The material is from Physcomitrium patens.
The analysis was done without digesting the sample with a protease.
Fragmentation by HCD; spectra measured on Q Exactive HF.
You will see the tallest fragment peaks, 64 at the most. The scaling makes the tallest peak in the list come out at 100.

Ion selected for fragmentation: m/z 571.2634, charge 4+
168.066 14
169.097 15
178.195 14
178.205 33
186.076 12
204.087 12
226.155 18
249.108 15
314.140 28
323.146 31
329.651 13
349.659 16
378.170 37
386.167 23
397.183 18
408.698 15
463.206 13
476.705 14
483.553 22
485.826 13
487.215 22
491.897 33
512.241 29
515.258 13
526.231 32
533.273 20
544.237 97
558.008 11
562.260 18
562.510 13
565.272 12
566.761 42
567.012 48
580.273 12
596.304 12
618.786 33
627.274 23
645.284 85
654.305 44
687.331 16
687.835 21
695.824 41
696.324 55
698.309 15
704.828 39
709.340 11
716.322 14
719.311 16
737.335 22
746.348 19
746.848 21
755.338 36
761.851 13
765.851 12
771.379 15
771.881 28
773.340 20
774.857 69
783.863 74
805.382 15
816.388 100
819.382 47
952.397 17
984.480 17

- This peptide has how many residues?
  Its length is 23 residues.

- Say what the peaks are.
  249.108	y2 +TE
386.167	y3 +H
487.215	y4 +T
544.237	y5 +G
645.284	y6 +T
323.146	y6^2
716.322	y7 +A
773.340	y8 +G
533.273	b5
816.388	b8 +PAD
408.698	b8^2
984.480	b10 +PA
618.786	b12^2 +HD
654.305	b13^2 +A
704.828	b14^2 +T
783.863	b16^2 +TG
819.382	b17^2 +A
580.273	b18^3 +T
526.231	y5-18
627.274	y6-18
314.140	y6-18^2
698.309	y7-18
349.659	y7-18^2
378.170	y8-18^2
515.258	b5-18
695.824	b14-18^2
746.348	b15-18^2
774.857	b16-18^2
566.761	precursor-18^4
567.012	precursor-17^4
169.097	int(PA)
226.155	int(PK)
397.183	int(TGTH)
596.304	int(PKSPAD)
696.324	b14-18^2 13C
746.848	b15-18^2 13C

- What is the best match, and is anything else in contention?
  YGPKSPADPAHDATTGATGTHTE (confident, 99%)

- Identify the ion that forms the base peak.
  The identity of the m/z 816.388 peak is b8: the first 8 residues (YGPKSPAD), charge 1+.

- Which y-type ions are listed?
  y2, y3, y4, y5, y6, y7 and y8.

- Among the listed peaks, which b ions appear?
  b5, b8, b10, b12, b13, b14, b16, b17 and b18.

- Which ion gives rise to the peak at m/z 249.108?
  The peak at m/z 249.108 is assigned to y2, which represents the last 2 residues (TE), charge 1+.